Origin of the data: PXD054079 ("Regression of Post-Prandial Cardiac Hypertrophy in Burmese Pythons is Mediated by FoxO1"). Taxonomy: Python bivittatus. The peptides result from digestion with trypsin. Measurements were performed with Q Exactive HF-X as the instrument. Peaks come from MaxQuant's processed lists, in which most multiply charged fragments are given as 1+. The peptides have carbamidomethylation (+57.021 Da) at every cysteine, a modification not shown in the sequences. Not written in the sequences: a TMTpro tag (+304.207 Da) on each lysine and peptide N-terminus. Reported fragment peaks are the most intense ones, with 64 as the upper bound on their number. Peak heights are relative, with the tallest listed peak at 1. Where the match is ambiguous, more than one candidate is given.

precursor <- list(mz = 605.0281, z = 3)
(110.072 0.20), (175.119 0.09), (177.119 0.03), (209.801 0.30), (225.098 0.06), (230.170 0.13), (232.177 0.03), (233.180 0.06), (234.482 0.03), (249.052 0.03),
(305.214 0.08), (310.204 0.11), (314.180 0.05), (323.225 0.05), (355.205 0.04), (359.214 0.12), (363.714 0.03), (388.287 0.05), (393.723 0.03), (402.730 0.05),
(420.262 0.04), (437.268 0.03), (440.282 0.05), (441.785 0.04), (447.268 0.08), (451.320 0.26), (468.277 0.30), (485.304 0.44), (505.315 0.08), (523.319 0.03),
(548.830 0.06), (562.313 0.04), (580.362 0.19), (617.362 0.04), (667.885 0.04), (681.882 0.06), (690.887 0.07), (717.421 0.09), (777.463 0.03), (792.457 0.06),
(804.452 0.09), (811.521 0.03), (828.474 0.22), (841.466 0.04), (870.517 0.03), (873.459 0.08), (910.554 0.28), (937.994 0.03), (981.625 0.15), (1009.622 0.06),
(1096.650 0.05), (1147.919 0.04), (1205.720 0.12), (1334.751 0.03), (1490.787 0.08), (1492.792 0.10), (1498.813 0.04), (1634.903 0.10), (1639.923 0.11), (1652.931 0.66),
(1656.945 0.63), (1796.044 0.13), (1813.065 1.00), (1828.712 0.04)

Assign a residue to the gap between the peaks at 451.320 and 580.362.
For a gap of 129.042, the match is glutamate (E), with residue mass 129.043.

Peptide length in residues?
Length: 10 residues.

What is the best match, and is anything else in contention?
RQHLAVSHEK
Probability correct: 99%

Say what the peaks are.
  110.072 imm H
  305.214 tag ion
  355.205 b3-17^2+
  359.214 y3^2+
  393.723 y4-18^2+
  402.730 y4^2+
  420.262 b4^2+
  447.268 b5-17^2+
  451.320 y1
  505.315 b6^2+
  548.830 b7^2+
  580.362 y2
  617.362 b8^2+
  667.885 y9-18^2+
  681.882 b9^2+
  717.421 y3
  804.452 y4
  910.554 b5
  981.625 a6
  1009.622 b6
  1096.650 b7
  1334.751 y9-18
  1813.065 prec

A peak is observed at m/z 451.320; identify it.
The ion observed at m/z 451.320 is y1. It represents the last residue (K), charge 1+.

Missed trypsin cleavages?
The enzyme failed to cut after R1, giving a count of 1.